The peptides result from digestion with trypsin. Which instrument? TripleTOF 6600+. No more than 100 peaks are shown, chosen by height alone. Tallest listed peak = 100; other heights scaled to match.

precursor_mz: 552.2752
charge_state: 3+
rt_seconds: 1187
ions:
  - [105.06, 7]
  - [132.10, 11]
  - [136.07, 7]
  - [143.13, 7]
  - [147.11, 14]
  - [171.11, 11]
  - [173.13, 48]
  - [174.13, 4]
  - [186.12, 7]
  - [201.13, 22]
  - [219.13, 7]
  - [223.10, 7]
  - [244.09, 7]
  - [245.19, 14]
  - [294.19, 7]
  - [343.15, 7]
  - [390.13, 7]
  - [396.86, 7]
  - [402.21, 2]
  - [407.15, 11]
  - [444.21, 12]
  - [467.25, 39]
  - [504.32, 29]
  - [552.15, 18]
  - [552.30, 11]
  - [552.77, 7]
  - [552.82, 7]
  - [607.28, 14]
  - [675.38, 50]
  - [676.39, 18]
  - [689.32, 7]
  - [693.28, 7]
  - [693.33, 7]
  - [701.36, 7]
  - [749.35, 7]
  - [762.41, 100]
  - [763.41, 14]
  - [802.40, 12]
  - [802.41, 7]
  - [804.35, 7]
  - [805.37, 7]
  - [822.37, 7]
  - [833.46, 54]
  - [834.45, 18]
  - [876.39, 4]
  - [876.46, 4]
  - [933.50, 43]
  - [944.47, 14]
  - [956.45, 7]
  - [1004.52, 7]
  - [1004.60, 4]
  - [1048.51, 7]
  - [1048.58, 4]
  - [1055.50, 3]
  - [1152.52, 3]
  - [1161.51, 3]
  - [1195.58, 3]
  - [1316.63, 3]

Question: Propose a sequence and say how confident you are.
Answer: TVNEYSQASGNPLFK (0.99)

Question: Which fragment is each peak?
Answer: 147.11 (y1), 173.13 (a2), 174.13 (a2 isotope), 201.13 (b2), 444.21 (b4), 504.32 (y4), 607.28 (b5), 675.38 (y6), 762.41 (y7), 763.41 (y7 isotope), 804.35 (b7-H2O), 822.37 (b7), 833.46 (y8), 876.39 (b8-NH3), 944.47 (y9-NH3)